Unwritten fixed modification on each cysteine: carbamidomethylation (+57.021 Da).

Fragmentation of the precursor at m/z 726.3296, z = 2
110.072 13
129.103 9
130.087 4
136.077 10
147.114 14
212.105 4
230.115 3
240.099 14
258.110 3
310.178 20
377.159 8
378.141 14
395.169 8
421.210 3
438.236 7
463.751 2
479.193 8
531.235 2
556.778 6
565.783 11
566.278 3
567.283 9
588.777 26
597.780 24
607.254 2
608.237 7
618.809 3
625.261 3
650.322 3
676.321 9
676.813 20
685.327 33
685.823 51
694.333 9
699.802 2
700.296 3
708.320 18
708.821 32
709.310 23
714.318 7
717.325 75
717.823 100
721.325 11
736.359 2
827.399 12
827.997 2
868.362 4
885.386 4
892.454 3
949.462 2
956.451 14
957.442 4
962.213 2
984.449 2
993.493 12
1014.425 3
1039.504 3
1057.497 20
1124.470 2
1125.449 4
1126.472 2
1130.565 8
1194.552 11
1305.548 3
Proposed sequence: QEHTELM(ox)EQYK [99%]
Matched intensity: 68%
Cleavages seen: 9 of 10
Protein match: Calcium-binding and coiled-coil domain-containing protein 1 (CALCOCO1, Q9P1Z2)
Organism: Homo sapiens
Precursor neutral mass: 1450.645 Da
Ion assignments:
717.823,precursor-NH3(2+)
717.325,precursor-H2O(2+)
588.777,y9-H2O(2+)
597.780,y9(2+)
1057.497,y8
310.178,y2
147.114,y1
956.451,y7
240.099,b2-H2O
378.141,b3-NH3
110.072,imm H
993.493,y8-CH4SO
827.399,y6
565.783,y9-CH4SO(2+)
1194.552,y9
721.325,b6-NH3
136.077,imm Y
694.333,precursor-CH4SO(2+)
129.103,y1-H2O
567.283,y4
479.193,b4-NH3
377.159,b3-H2O
395.169,b3
608.237,b5-NH3
714.318,y5
438.236,y3
130.087,y1-NH3
885.386,b7
868.362,b7-NH3
1125.449,b9-NH3
421.210,y3-NH3
625.261,b5
650.322,y5-CH4SO
258.110,b2
1014.425,b8
230.115,a2
1305.548,b10
1124.470,b9-H2O
607.254,b5-H2O

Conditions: Sampled organism(s): Homo sapiens. Peptides were produced with trypsin as the protease. The technique used to fragment the peptides was HCD.